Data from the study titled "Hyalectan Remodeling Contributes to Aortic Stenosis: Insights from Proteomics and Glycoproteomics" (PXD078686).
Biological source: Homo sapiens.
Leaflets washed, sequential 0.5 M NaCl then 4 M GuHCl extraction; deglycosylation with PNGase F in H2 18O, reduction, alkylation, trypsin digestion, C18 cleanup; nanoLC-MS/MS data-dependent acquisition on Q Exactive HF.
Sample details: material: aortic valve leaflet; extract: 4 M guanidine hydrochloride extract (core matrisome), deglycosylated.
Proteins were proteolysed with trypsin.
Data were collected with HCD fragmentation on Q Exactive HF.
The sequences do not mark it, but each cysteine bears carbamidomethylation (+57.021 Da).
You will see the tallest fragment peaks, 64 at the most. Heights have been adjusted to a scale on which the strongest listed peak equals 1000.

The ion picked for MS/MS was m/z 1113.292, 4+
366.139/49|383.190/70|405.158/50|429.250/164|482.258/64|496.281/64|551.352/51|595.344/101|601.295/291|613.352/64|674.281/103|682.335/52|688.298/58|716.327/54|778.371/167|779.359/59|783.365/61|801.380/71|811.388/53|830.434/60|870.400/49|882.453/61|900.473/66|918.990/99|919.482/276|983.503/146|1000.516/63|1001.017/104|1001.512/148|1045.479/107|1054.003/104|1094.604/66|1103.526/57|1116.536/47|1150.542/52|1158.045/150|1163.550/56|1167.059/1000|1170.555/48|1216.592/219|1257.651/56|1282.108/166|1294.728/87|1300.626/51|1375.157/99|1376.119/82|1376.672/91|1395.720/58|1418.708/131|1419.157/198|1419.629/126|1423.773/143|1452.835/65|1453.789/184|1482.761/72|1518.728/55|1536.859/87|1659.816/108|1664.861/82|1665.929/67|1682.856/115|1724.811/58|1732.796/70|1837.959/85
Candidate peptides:
1) LGELTVTDATPDSLSLSW[Dioxidation]TVPEGQFDHFLVQYRNGDGQPK, probability 30%
2) another sequence or form, probability 70%
Neutral mass: 4449.139 Da
Fragment ions: 601.295 = y6, 1419.157 = y24 2+, 429.250 = y4, 1158.045 = y20-NH3 2+, 1001.512 = b10, 983.503 = b10-H2O, 1682.856 = b17-H2O, 674.281 = internal PEGQFD, 595.344 = b6-H2O, 1482.761 = b15-H2O, 383.190 = internal VPEG, 900.473 = b9, 496.281 = b5-H2O, 613.352 = b6, 882.453 = b9-H2O, 1395.720 = b14-H2O, 1150.542 = y30 3+, 1300.626 = b13